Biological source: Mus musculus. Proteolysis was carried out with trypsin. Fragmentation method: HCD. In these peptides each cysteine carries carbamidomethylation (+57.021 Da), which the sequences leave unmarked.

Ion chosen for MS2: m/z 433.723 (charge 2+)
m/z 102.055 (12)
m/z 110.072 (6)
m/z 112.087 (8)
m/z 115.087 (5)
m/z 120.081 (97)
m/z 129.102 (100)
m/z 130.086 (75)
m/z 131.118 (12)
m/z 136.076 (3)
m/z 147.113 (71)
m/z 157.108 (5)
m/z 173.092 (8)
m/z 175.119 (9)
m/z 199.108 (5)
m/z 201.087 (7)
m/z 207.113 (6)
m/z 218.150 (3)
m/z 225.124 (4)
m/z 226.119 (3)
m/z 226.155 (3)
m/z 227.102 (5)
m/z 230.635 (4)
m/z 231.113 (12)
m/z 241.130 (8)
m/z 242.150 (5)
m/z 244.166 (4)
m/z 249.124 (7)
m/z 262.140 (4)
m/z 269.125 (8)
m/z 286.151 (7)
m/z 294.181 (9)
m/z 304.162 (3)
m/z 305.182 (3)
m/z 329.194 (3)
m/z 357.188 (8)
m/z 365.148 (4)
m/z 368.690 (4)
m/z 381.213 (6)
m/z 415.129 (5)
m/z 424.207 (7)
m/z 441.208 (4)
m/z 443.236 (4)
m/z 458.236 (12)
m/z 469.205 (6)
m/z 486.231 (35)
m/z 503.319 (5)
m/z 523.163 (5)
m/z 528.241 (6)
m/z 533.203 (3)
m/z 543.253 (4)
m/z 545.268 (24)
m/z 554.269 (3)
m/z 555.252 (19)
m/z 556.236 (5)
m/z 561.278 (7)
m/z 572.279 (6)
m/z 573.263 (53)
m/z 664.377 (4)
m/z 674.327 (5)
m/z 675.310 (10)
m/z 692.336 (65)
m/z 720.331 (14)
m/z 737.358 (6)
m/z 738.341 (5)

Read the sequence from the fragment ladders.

Precursor at m/z 433.723 and 2+, hence neutral mass 865.431 Da.

Stepping through the y ions from the C-terminus, beginning from water plus a proton (19.018):
y1 147.113: +128.095 = K
y2 294.181: +147.068 = F
y3 381.213: +87.032 = S
From the final y ion to the full peptide (MH+): 485.23 = an unresolved gap

With a proton (1.007) as the starting point, the b ladder from the N-terminus reads:
b2 286.151: +285.144 = a gap, perhaps E + R, or V + W
b3 357.188: +71.037 = A
b4 486.231: +129.043 = E
b5 573.263: +87.032 = S
b6 720.331: +147.068 = F
Difference between MH+ less water and the last b ion: 128.10 = K

These steps get as far as [gap 285.144]AESFK, leaving the gaps open.

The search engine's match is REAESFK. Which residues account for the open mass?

285.144 Da is RE, whose residues add up to 285.144.
Calculated mass 865.429 Da; observed 865.431 Da.

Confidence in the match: very likely, 95%
Interpreted peaks: 102.055 [imm E] | 112.087 [imm R-17] | 120.081 [imm F] | 129.102 [y1-18] | 130.086 [y1-17] | 147.113 [y1] | 173.092 [int(EA-28)] | 201.087 [int(EA)] | 269.125 [b2-17] | 286.151 [b2] | 294.181 [y2] | 329.194 [a3] | 357.188 [b3] | 381.213 [y3] | 458.236 [a4] | 469.205 [b4-17] | 486.231 [b4] | 545.268 [a5] | 555.252 [b5-18] | 556.236 [b5-17] | 573.263 [b5] | 692.336 [a6] | 720.331 [b6]